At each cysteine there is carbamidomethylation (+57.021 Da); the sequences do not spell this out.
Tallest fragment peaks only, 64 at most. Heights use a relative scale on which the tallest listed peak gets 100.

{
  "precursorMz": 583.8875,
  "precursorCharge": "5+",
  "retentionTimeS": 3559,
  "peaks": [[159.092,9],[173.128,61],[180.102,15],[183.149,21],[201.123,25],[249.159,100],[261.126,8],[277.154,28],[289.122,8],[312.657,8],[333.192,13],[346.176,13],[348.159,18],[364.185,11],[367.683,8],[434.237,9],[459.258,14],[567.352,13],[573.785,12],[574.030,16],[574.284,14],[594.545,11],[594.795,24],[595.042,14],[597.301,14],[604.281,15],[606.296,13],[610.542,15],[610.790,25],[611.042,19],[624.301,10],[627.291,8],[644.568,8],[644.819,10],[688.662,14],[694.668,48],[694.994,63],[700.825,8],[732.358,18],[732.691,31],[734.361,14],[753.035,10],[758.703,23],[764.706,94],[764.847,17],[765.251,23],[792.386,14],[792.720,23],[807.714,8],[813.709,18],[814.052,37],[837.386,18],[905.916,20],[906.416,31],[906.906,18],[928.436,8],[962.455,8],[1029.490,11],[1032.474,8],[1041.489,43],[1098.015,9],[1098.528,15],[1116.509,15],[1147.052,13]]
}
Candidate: YLSIM[+15.9949]PLGTIHCIFHSTGHHYTWK (near certain, 99%)
Modifications: oxidation on M5
Elemental formula: C135H195N35O34S2
Monoisotopic mass: 2914.4047 Da
Matched intensity: 62%
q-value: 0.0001
Protein: Oxysterol-binding protein 1 (Osbp, Q3B7Z2)
Residues: 551-574
Assignments: imm(W) (159.09) | int. LS-28 (173.13) | int. LS (201.12) | a2 (249.16) | int. IM[+15.9949] (261.13) | b2 (277.15) | y2 (333.19) | b3-18 (346.18) | int. SIM[+15.9949] (348.16) | b3 (364.19) | y5^2 (367.68) | y3 (434.24) | b4-18 (459.26) | y4 (597.30) | y14^3 (604.28) | b5-18 (606.30) | b5 (624.30) | y10^2 (627.29) | y17^3 (694.67) | y11^2 (700.83) | y18^3 (732.36) | y18^3 M+1 (732.69) | y5 (734.36) | y19^3 (764.71) | y20^3 (813.71) | y13^2 (837.39) | y14^2 (905.92) | y14^2 M+1 (906.42) | y7 (928.44) | y15^2 (962.46) | y8 (1029.49) | y17-18^2 (1032.47) | y17^2 (1041.49) | y18^2 (1098.02) | y9-18 (1098.53) | y9 (1116.51)

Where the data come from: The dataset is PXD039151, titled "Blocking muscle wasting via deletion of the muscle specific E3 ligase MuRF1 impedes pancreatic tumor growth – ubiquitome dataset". The sample analysed here came from Mus musculus. Experimental condition: material: tibialis anterior muscle (pooled); extract: diGly (K-ε-GG) ubiquitin remnant peptide enrichment. Proteolysis was carried out with trypsin. The instrument was Orbitrap Fusion Lumos, and the fragmentation method was HCD.